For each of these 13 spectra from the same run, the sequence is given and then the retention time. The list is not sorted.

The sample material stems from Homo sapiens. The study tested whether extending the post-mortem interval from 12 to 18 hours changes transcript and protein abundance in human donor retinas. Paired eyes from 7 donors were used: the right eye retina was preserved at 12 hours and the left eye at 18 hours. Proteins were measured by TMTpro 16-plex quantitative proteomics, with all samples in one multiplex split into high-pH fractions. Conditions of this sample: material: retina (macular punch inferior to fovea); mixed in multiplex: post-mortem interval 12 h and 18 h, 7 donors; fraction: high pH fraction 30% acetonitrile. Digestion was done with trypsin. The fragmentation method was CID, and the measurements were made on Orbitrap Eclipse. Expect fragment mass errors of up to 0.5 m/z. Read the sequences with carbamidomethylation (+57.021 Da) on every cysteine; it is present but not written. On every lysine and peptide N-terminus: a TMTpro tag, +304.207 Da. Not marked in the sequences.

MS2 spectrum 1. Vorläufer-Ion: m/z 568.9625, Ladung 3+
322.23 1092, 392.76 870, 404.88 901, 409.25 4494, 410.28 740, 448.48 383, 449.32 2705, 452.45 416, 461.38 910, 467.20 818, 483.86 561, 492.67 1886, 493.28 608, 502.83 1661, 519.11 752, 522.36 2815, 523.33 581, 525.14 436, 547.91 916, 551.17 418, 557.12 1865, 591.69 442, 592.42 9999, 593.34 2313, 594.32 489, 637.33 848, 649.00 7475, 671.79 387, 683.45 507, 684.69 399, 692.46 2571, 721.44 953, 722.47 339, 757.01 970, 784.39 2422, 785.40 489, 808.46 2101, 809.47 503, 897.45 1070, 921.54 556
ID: DCGFLSQALSFR (confidence 0.99)
Assigned peaks:
322.23	y2
392.76	b4++
404.88	y7++
409.25	y3
410.28	y3 isotope
449.32	b5++
452.45	y8-H2O++
461.38	y8++
483.86	b6-H2O++
492.67	b6++
522.36	y4
523.33	y4 isotope
547.91	b7-H2O++
557.12	b7++
592.42	b8++
593.34	y5
594.32	y5 isotope
637.33	b3
649.00	b9++
683.45	b10-H2O++
692.46	b10++
721.44	y6
722.47	y6 isotope
757.01	b11-H2O++
784.39	b4
785.40	b4 isotope
808.46	y7
809.47	y7 isotope
897.45	b5
921.54	y8
RT: 79.9 min

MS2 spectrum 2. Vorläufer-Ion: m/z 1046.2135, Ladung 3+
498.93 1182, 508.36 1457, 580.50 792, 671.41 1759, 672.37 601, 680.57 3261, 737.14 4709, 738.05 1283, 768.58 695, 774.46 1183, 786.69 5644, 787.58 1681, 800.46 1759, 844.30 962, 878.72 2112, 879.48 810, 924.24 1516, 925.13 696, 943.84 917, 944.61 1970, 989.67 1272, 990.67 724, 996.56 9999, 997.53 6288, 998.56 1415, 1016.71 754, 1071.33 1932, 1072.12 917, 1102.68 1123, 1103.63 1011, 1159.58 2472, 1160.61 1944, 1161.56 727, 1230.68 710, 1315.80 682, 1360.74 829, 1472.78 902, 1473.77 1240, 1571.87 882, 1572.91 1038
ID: NLELSQIQEIVDCMYPVEYGK (confidence 0.99)
Assigned peaks:
498.93	y6++
508.36	y2
580.50	y7++
671.41	y3
672.37	y3 isotope
680.57	b9++
737.14	b10++
774.46	b4
786.69	b11++
800.46	y4
844.30	b12++
924.24	b13++
989.67	b14++ or b6
996.56	y6
997.53	y6 isotope
1071.33	b15++
1102.68	b7
1159.58	y7
1160.61	y7 isotope
1230.68	b8
1472.78	b10
1571.87	b11
1572.91	b11 isotope
RT: 107.0 min

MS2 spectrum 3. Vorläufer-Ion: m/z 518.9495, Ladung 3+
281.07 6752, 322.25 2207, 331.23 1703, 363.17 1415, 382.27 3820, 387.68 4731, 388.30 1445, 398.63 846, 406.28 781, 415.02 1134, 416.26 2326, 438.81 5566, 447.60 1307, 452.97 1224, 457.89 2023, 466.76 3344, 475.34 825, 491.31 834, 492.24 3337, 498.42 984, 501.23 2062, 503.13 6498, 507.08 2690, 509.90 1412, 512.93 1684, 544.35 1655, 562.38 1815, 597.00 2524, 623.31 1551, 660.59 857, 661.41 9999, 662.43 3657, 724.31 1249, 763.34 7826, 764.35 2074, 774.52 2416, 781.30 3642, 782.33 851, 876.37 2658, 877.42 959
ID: VASVLGTMEMGR (confidence 0.99)
Assigned peaks:
363.17	y3
416.26	b6++
447.60	y8++
457.89	b7-H2O++
466.76	b7++
475.34	b2
492.24	y4
512.93	precursor-H2O+++
544.35	b3-H2O
562.38	b3
597.00	b9++
623.31	y5
661.41	b4
724.31	y6
774.52	b5
781.30	y7
782.33	y7 isotope
RT: 71.6 min

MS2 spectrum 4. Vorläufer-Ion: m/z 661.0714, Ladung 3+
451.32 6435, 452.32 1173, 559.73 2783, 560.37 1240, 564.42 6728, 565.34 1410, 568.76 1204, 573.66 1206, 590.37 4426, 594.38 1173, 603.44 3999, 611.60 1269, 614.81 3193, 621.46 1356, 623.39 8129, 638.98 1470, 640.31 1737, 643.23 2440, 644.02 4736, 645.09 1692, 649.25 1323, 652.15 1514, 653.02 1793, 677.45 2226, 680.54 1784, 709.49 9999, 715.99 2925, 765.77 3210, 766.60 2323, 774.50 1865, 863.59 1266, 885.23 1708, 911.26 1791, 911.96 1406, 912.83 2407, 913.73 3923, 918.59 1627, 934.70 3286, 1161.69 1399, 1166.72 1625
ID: ERDSNVLSVIIK (confidence 0.99)
Assigned peaks:
451.32	y1
452.32	y1 isotope
559.73	b7++
564.42	y2
565.34	y2 isotope
590.37	b2
594.38	b8-H2O++
603.44	b8++
638.98	y9++
644.02	b9-H2O++
653.02	b9++
677.45	y3
709.49	b10++
765.77	b11++ or y11-H2O++
774.50	y11++ or b4-H2O
863.59	y5
RT: 65.2 min

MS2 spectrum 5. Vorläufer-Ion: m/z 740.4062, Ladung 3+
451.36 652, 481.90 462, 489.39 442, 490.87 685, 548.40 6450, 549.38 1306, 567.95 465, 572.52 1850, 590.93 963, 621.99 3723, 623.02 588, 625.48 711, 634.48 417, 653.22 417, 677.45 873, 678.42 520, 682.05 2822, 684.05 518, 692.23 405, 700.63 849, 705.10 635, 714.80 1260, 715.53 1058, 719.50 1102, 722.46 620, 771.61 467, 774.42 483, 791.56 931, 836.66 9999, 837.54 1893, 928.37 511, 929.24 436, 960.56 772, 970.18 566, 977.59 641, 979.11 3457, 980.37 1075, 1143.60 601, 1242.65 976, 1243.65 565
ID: GFQETLYVWNEPK (confidence 0.99)
Assigned peaks:
451.36	y1
481.90	b6-H2O++
489.39	y5++
490.87	b6++
548.40	y2
549.38	y2 isotope
572.52	b7++
621.99	b8++
677.45	y3
714.80	b9++
774.42	y4-NH3
791.56	y4
836.66	b11++
960.56	y5-NH3
977.59	y5
1143.60	b7
1242.65	b8
1243.65	b8 isotope
RT: 78.2 min

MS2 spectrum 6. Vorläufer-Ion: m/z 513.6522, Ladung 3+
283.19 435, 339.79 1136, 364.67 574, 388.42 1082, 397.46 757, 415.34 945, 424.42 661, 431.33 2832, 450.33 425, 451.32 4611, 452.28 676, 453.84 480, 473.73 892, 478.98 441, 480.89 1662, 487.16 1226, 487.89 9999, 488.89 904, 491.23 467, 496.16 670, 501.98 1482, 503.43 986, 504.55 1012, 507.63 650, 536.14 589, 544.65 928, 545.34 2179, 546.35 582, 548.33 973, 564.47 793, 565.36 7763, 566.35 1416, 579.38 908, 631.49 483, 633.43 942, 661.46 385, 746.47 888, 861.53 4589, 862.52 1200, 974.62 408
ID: QLSLDINK (confidence 0.99)
Assigned peaks:
283.19	y2++
339.79	y3++
364.67	b4-H2O++
388.42	y4-H2O++
397.46	y4++
431.33	b5++
451.32	y1
452.28	y1 isotope
453.84	y5++
478.98	b6-H2O++
487.89	b6++
507.63	precursor-H2O+++
548.33	y2-NH3
565.36	y2
566.35	y2 isotope
633.43	b3
661.46	y3-NH3
746.47	b4
861.53	b5
862.52	b5 isotope
974.62	b6
RT: 59.9 min

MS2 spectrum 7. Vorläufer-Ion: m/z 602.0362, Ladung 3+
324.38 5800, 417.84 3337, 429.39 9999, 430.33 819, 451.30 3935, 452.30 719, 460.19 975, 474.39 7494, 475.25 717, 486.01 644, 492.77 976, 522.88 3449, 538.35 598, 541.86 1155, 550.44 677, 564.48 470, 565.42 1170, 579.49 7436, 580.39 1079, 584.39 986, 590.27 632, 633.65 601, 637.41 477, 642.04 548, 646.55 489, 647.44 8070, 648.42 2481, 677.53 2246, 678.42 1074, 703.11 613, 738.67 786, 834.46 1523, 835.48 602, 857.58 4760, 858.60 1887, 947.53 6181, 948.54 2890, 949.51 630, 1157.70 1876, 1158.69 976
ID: DLGPM[+15.9949]IPLPVK (confidence 0.99)
Assigned peaks:
324.38	y3++
417.84	b5++
429.39	y5++
451.30	y1
452.30	y1 isotope
474.39	b6++
486.01	y6++
522.88	b7++
550.44	y2
579.49	b8++
590.27	b3
647.44	y3
648.42	y3 isotope
677.53	b10++
834.46	b5
835.48	b5 isotope
857.58	y5
858.60	y5 isotope
947.53	b6
948.54	b6 isotope
1157.70	b8
1158.69	b8 isotope
RT: 73.7 min

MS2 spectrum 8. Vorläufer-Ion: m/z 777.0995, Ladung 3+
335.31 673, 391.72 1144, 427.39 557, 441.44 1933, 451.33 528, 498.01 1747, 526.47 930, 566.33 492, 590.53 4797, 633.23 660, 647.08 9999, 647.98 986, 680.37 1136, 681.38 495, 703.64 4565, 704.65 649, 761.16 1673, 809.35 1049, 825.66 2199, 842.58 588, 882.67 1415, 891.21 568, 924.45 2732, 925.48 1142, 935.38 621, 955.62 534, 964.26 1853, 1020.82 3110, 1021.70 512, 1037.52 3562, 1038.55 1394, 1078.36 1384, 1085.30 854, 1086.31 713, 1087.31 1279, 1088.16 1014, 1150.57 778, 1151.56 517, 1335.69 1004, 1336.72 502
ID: HVQLVLGQLIDENYLDR (confidence 0.99)
Assigned peaks:
335.31	b3++
391.72	b4++
441.44	b5++
498.01	b6++
526.47	b7++
566.33	y4
590.53	b8++
647.08	b9++
680.37	y5
681.38	y5 isotope
703.64	b10++
761.16	b11++
809.35	y6
825.66	b12++
882.67	b13++
924.45	y7
925.48	y7 isotope
964.26	b14++
1020.82	b15++
1037.52	y8
1038.55	y8 isotope
1078.36	b16++
1150.57	y9
1151.56	y9 isotope
1335.69	y11
1336.72	y11 isotope
RT: 84.8 min

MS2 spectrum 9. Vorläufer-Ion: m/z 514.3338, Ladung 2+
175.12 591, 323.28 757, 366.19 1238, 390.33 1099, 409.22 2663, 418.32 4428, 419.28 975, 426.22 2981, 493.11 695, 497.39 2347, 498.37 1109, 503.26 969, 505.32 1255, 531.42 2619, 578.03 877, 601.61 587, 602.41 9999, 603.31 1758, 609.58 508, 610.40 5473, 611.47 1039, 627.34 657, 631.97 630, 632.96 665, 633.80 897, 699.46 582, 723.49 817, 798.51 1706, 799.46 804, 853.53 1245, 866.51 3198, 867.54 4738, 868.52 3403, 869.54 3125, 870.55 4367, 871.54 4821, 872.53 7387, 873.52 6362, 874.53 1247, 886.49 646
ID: LLAPPGR (confidence 0.99)
Assigned peaks:
175.12	y1
390.33	a1
409.22	y4-NH3
418.32	b1
419.28	b1 isotope
426.22	y4
497.39	y5
503.26	a2
505.32	precursor-H2O++
531.42	b2
602.41	b3
603.31	b3 isotope
610.40	y6
611.47	y6 isotope
699.46	b4
853.53	b6
RT: 44.9 min

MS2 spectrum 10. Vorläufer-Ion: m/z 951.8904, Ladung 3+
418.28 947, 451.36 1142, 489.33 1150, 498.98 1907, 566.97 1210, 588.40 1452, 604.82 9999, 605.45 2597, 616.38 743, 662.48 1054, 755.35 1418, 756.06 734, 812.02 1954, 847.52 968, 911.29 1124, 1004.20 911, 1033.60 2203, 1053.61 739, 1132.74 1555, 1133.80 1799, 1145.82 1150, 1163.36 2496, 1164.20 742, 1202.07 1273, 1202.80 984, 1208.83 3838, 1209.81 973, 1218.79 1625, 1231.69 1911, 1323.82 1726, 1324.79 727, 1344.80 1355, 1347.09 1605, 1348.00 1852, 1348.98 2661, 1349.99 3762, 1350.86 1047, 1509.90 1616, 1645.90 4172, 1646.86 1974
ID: IAVGSDADVVIWDPDKLK (confidence 0.99)
Assigned peaks:
418.28	b1
451.36	y1
489.33	b2
498.98	y3++
566.97	b9++
588.40	b3
604.82	y5++
616.38	b10++
662.48	y6++
812.02	y8++
847.52	b6
911.29	y10++
1004.20	y12++
1033.60	b8
1132.74	b9
1133.80	y15++
1145.82	b16++
1202.07	b17++
1208.83	y5
1209.81	y5 isotope
1218.79	y17++
1231.69	b10
1323.82	y6
1324.79	y6 isotope
1344.80	b11
1509.90	y7
1645.90	b13
1646.86	b13 isotope
RT: 82.4 min

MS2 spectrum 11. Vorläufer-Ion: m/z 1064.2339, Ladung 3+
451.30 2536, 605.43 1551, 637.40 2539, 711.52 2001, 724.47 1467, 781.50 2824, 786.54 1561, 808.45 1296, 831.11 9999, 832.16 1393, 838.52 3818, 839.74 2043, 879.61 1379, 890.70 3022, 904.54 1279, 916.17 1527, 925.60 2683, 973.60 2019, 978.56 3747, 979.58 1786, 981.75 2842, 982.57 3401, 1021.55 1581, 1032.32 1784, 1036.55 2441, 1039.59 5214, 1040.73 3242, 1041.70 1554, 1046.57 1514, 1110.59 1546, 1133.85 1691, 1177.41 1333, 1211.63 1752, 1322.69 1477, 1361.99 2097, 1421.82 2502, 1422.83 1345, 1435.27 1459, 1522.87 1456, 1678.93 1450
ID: QDLFAVDTQVGTVTSLTAGGSGGSWK (confidence 0.99)
Assigned peaks:
451.30	y1
637.40	y2
711.52	b10++
724.47	y3
781.50	y4
808.45	b4
831.11	b13-H2O++
838.52	y5
879.61	b5
890.70	b14++
925.60	y6
978.56	b6
979.58	b6 isotope
981.75	b16-H2O++
982.57	y7
1021.55	y8-H2O
1032.32	b17-H2O++
1039.59	y8
1040.73	y8 isotope
1110.59	y9
1133.85	b20++
1177.41	b21++
1211.63	y10
1322.69	b9
1361.99	b25-H2O++
1421.82	b10
1422.83	b10 isotope
1678.93	b13
RT: 87.8 min

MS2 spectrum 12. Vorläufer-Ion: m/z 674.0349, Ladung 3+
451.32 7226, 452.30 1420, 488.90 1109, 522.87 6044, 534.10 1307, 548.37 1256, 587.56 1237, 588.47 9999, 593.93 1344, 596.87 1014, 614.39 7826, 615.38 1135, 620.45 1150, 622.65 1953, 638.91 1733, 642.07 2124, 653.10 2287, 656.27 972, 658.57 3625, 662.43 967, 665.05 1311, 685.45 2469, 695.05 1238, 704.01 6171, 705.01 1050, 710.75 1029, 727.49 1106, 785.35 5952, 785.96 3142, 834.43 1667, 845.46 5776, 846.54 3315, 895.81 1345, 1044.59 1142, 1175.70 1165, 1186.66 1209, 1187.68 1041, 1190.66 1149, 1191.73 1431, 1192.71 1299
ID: TAAQTGPLMCAYK (confidence 0.99)
Assigned peaks:
451.32	y1
452.30	y1 isotope
488.90	y5++
522.87	b8++
548.37	b3
588.47	b9++
593.93	y7++
614.39	y2
615.38	y2 isotope
622.65	y8++
685.45	y3
695.05	b11-H2O++
704.01	b11++
785.35	b12++
834.43	b6
845.46	y4
846.54	y4 isotope
1044.59	b8
1175.70	b9
1186.66	y7
1187.68	y7 isotope
RT: 55.9 min

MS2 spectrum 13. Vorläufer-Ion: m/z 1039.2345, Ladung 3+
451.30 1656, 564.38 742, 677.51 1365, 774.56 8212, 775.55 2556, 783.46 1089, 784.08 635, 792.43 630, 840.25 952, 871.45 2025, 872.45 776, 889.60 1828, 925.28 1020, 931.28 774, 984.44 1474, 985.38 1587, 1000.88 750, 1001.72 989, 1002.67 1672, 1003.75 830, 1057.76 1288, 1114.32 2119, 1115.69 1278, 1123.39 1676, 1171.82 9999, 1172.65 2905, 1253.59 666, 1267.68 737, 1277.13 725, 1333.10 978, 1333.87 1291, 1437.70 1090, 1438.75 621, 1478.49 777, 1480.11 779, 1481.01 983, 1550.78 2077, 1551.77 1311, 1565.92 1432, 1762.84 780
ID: FCSGDLGPEGILPDTHLLDPLLK (confidence 0.90)
Assigned peaks:
451.30	y1
564.38	y2
677.51	y3
774.56	y4
775.55	y4 isotope
783.46	y11++
840.25	y12++
871.45	b5
872.45	b5 isotope
889.60	y5
925.28	y14++
984.44	b6
1000.88	b16++
1002.67	y6
1003.75	y6 isotope
1057.76	b17++ or y17-H2O++
1114.32	b18++ or y18-H2O++
1115.69	y7
1123.39	y18++
1171.82	b19++
1277.13	b21++
1333.10	b22++ or y22++
1437.70	b11
1438.75	b11 isotope
1550.78	b12
1551.77	b12 isotope
1565.92	y11
1762.84	b14
RT: 100.4 min